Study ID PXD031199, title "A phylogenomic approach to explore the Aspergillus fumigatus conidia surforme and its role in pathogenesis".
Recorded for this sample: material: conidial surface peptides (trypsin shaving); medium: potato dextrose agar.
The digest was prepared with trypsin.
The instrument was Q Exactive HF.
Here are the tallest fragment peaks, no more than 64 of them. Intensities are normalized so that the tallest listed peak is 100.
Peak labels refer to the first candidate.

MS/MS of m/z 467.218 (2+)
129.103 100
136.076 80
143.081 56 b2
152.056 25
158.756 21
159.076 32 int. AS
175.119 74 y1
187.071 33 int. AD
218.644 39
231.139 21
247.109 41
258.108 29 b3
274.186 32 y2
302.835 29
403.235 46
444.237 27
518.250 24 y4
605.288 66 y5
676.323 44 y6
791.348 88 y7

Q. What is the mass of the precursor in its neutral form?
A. The expression (m/z − 1.00728) × 2 evaluates to 932.421 Da.

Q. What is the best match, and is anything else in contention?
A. AADASDEVR
Assignment confidence: very high

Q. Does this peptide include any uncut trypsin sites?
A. There are none.

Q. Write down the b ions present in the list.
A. b2 and b3.

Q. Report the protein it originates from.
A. Mating alpha-pheromone PpgA (IFM53868_06018, A0ABQ1AXN2, Aspergillus udagawae), residues 37 to 45 (shared; other genes: 4).

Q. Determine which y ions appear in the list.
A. y1, y2, y4, y5, y6 and y7.